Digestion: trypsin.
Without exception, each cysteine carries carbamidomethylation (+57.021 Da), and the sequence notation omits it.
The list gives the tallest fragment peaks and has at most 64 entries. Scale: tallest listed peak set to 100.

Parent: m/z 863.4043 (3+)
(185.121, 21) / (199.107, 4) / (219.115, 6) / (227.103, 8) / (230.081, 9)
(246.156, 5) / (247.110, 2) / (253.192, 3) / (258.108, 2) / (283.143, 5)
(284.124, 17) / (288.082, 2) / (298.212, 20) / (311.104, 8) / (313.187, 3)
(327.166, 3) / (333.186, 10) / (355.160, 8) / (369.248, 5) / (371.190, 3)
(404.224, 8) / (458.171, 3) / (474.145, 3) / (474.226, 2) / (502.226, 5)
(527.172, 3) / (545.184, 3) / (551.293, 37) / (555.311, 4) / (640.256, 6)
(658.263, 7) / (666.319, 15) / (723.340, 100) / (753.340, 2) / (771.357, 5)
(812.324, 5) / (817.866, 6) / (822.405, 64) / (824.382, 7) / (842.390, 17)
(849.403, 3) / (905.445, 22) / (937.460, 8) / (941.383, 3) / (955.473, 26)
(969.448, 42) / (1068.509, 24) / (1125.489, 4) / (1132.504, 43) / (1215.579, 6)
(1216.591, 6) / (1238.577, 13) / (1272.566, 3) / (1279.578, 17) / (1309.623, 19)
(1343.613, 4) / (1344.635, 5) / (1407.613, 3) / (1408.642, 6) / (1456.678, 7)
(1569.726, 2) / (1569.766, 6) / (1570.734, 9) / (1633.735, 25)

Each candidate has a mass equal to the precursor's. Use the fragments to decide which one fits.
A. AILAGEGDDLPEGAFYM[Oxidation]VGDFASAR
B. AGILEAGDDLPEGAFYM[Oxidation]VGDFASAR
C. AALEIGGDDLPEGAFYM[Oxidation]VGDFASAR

Option A: AILAGEGDDLPEGAFYM[Oxidation]VGDFASAR. Count of matched b and y ions: 20 for A, 18 for B and 18 for C.

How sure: 0.99
Assignments: 723.340 y7+, 822.405 y8+, 1132.504 y10+, 969.448 y9+, 551.293 y5+, 955.473 b10+, 1633.735 y15+, 1068.509 y10-CH4SO+, 905.445 y9-CH4SO+, 298.212 b3+, 1309.623 b14+, 284.124 int. PEG, 842.390 b9+, 1279.578 y11+, 666.319 y6+, 1238.577 b13+, 333.186 y3+, 355.160 int. PEGA, 227.103 int. PE, 404.224 y4+, 937.460 b10-H2O+, 311.104 int. YM[Oxidation], 824.382 b9-H2O+, 1456.678 b15+, 1216.591 y11-CH4SO+ 13C, 1215.579 y11-CH4SO+, 219.115 int. M[Oxidation]V-CO, 502.226 int. PEGAF, 369.248 b4+, 246.156 y2+, 555.311 b6+, 199.107 int. PE-CO, 1407.613 y13+, 458.171 int. FYM[Oxidation], 371.190 int. LAGE, 288.082 int. GDD, 258.108 int. AGE, 1569.726 y15-CH4SO+, 247.110 int. M[Oxidation]V